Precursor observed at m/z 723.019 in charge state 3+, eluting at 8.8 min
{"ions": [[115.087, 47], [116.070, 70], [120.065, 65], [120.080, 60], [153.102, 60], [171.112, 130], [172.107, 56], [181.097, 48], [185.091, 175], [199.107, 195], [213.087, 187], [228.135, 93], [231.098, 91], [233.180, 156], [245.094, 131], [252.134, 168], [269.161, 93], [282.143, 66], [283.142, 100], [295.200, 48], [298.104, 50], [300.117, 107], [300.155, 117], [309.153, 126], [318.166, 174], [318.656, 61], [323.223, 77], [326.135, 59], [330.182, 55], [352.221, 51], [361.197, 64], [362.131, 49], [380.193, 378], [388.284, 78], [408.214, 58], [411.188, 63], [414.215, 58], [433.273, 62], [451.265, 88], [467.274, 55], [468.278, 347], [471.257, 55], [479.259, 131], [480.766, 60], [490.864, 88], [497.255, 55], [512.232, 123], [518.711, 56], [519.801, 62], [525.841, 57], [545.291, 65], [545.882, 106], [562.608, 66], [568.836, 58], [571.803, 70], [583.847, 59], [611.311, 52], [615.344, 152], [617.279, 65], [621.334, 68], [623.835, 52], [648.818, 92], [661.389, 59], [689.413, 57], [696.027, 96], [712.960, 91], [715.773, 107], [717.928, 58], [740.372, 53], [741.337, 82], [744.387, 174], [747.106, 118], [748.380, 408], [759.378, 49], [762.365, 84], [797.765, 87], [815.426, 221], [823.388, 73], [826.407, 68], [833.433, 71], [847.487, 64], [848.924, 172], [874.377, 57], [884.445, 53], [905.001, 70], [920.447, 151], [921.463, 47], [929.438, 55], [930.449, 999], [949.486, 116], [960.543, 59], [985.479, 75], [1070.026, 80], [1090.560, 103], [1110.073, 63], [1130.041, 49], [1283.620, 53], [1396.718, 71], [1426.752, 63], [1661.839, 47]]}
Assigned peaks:
- y1, 120.07
- F immonium, 120.08
- PPG internal, 252.13
- PGQ internal, 283.14
- SPD internal, 300.12
- y3-18, 300.16
- y3, 318.17
- PPGQ internal, 380.19
- PDPT internal, 411.19
- b1, 468.28
- PPGQV internal, 479.26
- y5-18, 512.23
- b2, 615.34
- y6, 617.28
- y8-18, 741.34
- b3, 744.39
- b4, 815.43
- b5, 930.45
Assignment: (tmtpro)-YFEADPPGQVAASPDPTT [fairly confident, 90%]
Modifications: a TMTpro tag on the N-terminus | Elemental formula: C91[13C]7H144N20[15N]2O33 | Backbone bonds with an ion: 8 of 17 | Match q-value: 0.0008 | Protein: 5-hydroxymethyl-dUMP N-hydrolase (DNPH1, O43598) | Position in protein: 157-174

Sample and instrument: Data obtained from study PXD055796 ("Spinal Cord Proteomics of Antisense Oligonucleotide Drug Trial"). Organism of origin: Homo sapiens. The sample: run type: fraction series; material: spinal cord tissue; extract: high-pH reversed-phase peptide fraction; fraction: 49. Proteolysis: trypsin. Fragmentation: HCD; instrument: Orbitrap Astral.